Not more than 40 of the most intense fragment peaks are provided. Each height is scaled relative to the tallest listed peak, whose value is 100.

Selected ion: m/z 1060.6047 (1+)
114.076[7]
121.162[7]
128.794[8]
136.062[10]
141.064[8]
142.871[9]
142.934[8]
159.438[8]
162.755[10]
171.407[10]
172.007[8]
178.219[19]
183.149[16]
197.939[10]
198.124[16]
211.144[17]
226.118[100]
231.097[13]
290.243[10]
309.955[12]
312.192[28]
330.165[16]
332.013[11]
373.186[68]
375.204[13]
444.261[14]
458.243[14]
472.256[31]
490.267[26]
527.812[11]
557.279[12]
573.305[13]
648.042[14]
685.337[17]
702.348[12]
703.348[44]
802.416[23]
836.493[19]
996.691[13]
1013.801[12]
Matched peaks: 226.118 -> b2, 373.186 -> b3, 472.256 -> b4, 573.305 -> b5, 702.348 -> b6, 198.124 -> a2, 444.261 -> a4, 330.165 -> int(VTE), 375.204 -> int(QFV)
Shortlist:
* PQFVTEVIK	secure
Modified residues: none
Elemental formula: C50H81N11O14
Precursor mass error: +0.9 ppm
Intensity explained: 39%
Bond coverage: 5 of 8
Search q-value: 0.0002

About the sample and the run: The specimen is from Homo sapiens. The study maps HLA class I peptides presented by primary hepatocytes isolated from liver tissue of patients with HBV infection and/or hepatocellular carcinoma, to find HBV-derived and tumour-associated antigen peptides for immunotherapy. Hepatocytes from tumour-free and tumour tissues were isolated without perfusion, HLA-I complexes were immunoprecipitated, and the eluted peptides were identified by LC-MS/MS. Sample details: extract: HLA-I bound peptides (immunoprecipitation). No protease was used to prepare these peptides. How were the spectra acquired? On Orbitrap Fusion Lumos, using HCD.